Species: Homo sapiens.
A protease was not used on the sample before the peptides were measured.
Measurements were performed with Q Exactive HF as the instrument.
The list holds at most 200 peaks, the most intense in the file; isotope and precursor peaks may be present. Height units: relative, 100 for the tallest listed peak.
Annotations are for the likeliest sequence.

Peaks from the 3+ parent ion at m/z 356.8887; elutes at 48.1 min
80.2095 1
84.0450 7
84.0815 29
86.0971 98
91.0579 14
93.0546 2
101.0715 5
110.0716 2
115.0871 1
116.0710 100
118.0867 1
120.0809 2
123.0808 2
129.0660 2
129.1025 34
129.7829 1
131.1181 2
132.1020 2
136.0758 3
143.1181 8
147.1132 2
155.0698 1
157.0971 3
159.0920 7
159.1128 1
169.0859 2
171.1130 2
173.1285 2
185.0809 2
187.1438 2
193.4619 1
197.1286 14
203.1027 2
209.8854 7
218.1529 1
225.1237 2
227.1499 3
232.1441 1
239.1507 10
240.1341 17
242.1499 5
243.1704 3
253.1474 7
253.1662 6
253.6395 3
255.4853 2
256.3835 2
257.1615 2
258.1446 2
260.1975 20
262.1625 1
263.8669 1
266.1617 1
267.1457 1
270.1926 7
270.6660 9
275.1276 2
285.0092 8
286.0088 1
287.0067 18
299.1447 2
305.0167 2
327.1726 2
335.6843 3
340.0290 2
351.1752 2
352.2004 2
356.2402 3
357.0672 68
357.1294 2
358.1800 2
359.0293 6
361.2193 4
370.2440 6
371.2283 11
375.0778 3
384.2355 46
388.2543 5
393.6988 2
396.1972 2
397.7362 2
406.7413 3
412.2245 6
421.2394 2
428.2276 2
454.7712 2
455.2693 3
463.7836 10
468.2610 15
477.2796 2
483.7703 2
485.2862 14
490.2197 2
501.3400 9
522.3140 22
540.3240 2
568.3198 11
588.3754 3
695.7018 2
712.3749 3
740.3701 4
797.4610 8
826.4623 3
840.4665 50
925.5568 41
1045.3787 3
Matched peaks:
| m/z | ion |
|---|---|
| 132.1020 | y1 +L |
| 260.1975 | y2 +K |
| 388.2543 | y3 +Q |
| 501.3400 | y4 +I |
| 588.3754 | y5 +S |
| 270.1926 | b2 +LR |
| 384.2355 | b3 +N |
| 568.3198 | b5 +PS |
| 243.1704 | y2-NH3 |
| 370.2440 | y3-H2O |
| 371.2283 | y3-NH3 |
| 253.1662 | b2-NH3 |
| 232.1441 | b4-H2O(2+) |
| 540.3240 | a5 |
| 84.0450 | imm Q-NH3 |
| 84.0815 | imm K-NH3 |
| 86.0971 | imm L/I |
| 101.0715 | imm Q |
Peptide matches:
* LRNPSIQKL (99%)
Elemental formula: C47H85N15O13; Calculated monoisotopic mass: 1067.6451 Da; Error: -0.8 ppm; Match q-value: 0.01; Species: Homo sapiens; Measured neutral mass: 1067.644 Da